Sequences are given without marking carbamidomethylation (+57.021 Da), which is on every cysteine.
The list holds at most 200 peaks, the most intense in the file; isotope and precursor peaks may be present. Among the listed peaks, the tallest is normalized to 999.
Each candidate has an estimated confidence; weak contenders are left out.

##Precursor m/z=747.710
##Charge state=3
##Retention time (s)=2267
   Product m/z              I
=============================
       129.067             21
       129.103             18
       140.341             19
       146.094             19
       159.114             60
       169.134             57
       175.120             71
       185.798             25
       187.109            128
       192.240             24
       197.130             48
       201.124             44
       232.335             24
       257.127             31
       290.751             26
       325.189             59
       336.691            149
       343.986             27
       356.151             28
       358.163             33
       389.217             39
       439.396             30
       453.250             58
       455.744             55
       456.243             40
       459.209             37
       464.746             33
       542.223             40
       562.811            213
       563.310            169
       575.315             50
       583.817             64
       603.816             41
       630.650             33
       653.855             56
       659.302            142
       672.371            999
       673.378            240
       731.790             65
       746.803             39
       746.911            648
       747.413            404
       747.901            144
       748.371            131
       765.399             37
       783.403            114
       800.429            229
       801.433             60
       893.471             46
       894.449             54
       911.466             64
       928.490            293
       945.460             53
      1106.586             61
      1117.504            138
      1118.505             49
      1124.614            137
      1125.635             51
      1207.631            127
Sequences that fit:
  ADGSTQVTVEEPVQQPSVVDR 90%
Formula: C93H153N27O37 | From protein: Perilipin-3 (PLIN3, O60664) | Species: Homo sapiens
Peak identities: 672.371 [y6], 928.490 [y8], 673.378 [y6 13C], 800.429 [y7], 562.811 [y10++], 563.310 [y10++ 13C], 336.691 [y6++], 659.302 [b7], 1117.504 [b11], 1124.614 [y10], 187.109 [int SV], 783.403 [y7-NH3], 175.120 [y1], 911.466 [y8-NH3], 159.114 [int SV-CO], 801.433 [y7 13C], 325.189 [int PVQ], 453.250 [int PVQQ], 169.134 [int PV-CO], 455.744 [y8-H2O++], 575.315 [y5], 1118.505 [b11 13C], 197.130 [int PV], 201.124 [int VT], 456.243 [y8-H2O++ 13C], 542.223 [b6-H2O], 389.217 [y3], 459.209 [int TVEE], 358.163 [int VEE], 464.746 [y8++], 257.127 [int QQ]

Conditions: Biological source: Homo sapiens. Fragmentation by HCD.